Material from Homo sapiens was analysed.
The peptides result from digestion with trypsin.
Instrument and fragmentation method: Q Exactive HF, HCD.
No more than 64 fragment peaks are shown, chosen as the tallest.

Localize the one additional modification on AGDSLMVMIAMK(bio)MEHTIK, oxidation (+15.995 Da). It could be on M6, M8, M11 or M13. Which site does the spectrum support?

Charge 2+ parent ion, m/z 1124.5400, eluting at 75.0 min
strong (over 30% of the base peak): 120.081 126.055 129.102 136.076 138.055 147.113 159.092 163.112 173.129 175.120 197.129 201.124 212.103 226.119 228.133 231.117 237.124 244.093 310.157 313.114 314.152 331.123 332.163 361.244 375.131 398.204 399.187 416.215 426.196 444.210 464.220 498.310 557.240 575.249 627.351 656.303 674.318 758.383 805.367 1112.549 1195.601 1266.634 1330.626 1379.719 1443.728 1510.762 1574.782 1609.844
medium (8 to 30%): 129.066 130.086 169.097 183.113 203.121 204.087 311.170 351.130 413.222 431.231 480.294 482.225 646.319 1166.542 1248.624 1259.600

So it is M11: AGDSLMVMIAM(ox)K(bio)MEHTIK. M11 fits y6 at 758.383 and y7 at 1112.549; the alternative, M13, fails to. M11 accounts for b8 at 805.367, y9 at 1330.626 and y10 at 1443.728, which M8 cannot do. Agreement with b6 at 575.249, b7 at 674.318 and y9 at 1330.626 is found for M11 but not for M6.

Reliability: 90%
Labelled peaks:
- y9-CH4SO, 1266.634
- y11-CH4SO, 1510.762
- b5, 444.210
- b6, 575.249
- y10-CH4SO, 1379.719
- b5-H2O, 426.196
- a5, 416.215
- y9, 1330.626
- y6, 758.383
- b7, 674.318
- b6-H2O, 557.240
- y1, 147.113
- int. SLM, 332.163
- y4, 498.310
- y8-CH4SO, 1195.601
- b4, 331.123
- y1-H2O, 129.102
- y7, 1112.549
- b3, 244.093
- int. SLM-H2O, 314.152
- b4-H2O, 313.114
- b7-H2O, 656.303
- y10, 1443.728
- y5, 627.351
- y11, 1574.782
- b8, 805.367
- y3, 361.244
- a7, 646.319
- y1-NH3, 130.086
- y4-H2O, 480.294
- int. SLMV, 431.231
- b2, 129.066
- y8, 1259.600